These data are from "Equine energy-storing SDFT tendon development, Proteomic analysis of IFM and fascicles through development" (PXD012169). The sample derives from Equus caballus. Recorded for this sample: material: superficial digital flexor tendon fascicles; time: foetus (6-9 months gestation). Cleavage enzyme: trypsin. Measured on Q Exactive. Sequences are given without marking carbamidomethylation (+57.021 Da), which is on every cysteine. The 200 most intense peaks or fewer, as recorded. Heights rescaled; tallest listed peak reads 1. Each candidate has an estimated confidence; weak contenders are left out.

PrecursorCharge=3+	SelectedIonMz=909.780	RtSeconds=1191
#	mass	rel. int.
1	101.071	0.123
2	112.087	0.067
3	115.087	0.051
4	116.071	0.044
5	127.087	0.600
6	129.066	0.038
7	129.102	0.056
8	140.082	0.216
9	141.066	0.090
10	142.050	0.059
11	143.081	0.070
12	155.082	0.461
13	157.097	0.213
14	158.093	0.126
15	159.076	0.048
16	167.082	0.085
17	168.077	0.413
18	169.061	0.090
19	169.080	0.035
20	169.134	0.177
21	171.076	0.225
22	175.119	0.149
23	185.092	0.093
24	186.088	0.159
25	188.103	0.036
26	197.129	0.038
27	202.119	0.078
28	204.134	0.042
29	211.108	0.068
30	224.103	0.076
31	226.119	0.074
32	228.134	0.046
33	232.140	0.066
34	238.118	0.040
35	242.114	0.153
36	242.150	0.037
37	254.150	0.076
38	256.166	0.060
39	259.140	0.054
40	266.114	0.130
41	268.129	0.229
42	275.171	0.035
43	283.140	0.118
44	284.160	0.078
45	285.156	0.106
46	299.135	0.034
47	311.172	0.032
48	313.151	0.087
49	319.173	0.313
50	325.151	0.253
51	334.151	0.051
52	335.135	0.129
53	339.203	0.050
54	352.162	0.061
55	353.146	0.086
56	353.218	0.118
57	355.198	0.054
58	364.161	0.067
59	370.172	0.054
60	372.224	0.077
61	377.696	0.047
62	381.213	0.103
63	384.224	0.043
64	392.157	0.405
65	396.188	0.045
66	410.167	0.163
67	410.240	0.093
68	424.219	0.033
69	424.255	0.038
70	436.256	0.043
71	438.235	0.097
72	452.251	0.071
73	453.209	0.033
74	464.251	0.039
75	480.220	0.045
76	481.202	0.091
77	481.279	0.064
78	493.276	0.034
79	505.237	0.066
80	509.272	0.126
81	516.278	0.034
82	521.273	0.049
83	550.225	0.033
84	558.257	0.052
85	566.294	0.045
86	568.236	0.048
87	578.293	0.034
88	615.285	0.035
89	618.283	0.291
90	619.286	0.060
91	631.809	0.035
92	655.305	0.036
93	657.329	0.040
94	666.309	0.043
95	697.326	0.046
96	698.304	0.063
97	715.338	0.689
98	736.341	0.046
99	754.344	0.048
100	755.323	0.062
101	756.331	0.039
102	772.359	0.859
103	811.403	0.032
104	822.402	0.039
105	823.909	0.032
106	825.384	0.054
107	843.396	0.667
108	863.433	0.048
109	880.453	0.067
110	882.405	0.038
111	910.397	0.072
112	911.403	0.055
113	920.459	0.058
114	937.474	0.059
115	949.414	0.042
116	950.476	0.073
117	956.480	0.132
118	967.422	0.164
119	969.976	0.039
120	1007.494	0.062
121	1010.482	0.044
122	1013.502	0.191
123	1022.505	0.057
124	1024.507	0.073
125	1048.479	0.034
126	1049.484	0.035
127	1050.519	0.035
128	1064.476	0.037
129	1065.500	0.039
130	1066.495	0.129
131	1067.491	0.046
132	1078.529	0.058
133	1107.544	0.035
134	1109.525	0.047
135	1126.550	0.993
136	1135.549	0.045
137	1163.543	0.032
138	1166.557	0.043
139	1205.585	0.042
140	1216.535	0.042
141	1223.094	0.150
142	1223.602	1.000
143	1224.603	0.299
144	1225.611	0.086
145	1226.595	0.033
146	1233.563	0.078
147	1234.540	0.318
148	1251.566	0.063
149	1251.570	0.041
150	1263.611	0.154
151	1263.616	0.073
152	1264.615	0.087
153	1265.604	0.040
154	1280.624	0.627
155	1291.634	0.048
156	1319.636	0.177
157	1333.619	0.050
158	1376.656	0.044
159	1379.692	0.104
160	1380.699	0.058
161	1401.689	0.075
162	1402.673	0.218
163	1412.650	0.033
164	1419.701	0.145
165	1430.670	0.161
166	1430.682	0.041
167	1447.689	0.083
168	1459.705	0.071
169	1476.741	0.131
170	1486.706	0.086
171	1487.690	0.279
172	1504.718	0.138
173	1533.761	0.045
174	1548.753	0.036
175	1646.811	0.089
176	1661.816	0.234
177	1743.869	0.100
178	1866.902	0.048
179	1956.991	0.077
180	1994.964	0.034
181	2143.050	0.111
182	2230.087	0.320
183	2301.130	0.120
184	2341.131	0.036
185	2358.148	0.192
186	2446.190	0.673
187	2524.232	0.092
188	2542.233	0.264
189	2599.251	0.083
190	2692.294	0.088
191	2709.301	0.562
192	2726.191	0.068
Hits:
  QGPSGASGERGPP(ox)GPVGPP(ox)GLAGPP(ox)GESGR	moderate
Precursor neutral mass: 2726.318 Da
Fragment annotation: 101.07: a1; 112.09: R-17 immonium; 127.09: int GP-28; 129.07: int GA; 129.10: int VG-28; 141.07: int AS-18; 143.08: int P(ox)G-28; 155.08: int GP; 157.10: int VG; 158.09: a2; 159.08: int AS; 167.08: int PS-18; 168.08: b2-18; 169.06: b2-17; 169.08: b2-18 13C; 169.13: int PV-28; 171.08: int P(ox)G; 175.12: y1; 185.09: int PS; 186.09: b2; 197.13: int PV; 211.11: int PP(ox); 224.10: int GPS-18; 226.12: int AGP; 232.14: y2; 242.11: int GPS; 242.15: int GLA; 254.15: int GPV; 266.11: b3-17; 268.13: int GPP(ox); 283.14: b3; 284.16: int P(ox)GL; 299.14: int GPSG; 311.17: int GPVG; 313.15: int PSGA; 319.17: y3; 325.15: int GPP(ox)G; 339.20: int LAGP; 352.16: b4-18; 353.15: b4-17; 355.20: int P(ox)GLA; 370.17: b4; 381.21: int PP(ox)GL; 410.17: b5-17; 424.22: int P(ox)GPVG; 452.25: int PP(ox)GLA; 464.25: int PP(ox)GPV; 480.22: b6-18; 481.20: b6-17; 505.24: y5; 509.27: int PP(ox)GLAG; 521.27: int PP(ox)GPVG; 568.24: b7-17; 618.28: y6; 619.29: y6 13C; 631.81: y14-18(2+); 666.31: b15-17(2+); 697.33: y7-18; 698.30: y7-17; 715.34: y7; 754.34: y8-18; 772.36: y8; 823.91: y18(2+); 825.38: y9-18; 843.40: y9; 863.43: y19-18(2+); 956.48: y10; 967.42: b11-17; 969.98: b22-17(2+); 1013.50: y11; 1064.48: b12-17; 1109.53: y12-17; 1126.55: y12; 1205.59: y13-18; 1223.09: y27(2+); 1223.60: y13; 1224.60: y13 13C; 1225.61: y13 13C2; 1233.56: b14-18; 1234.54: b14-17; 1251.57: b14; 1280.62: y14; 1379.69: y15; 1380.70: y15 13C; 1419.70: a16; 1430.67: b16-17; 1447.69: b16; 1476.74: y16; 1486.71: b17-18; 1487.69: b17-17; 1504.72: b17; 1533.76: y17; 1646.81: y18; 1743.87: y19; 1866.90: b21-18; 1956.99: y21; 1994.96: b23-18; 2143.05: y23; 2230.09: y24; 2301.13: y25; 2341.13: y26-17; 2358.15: y26; 2524.23: y28-18; 2542.23: y28; 2599.25: y29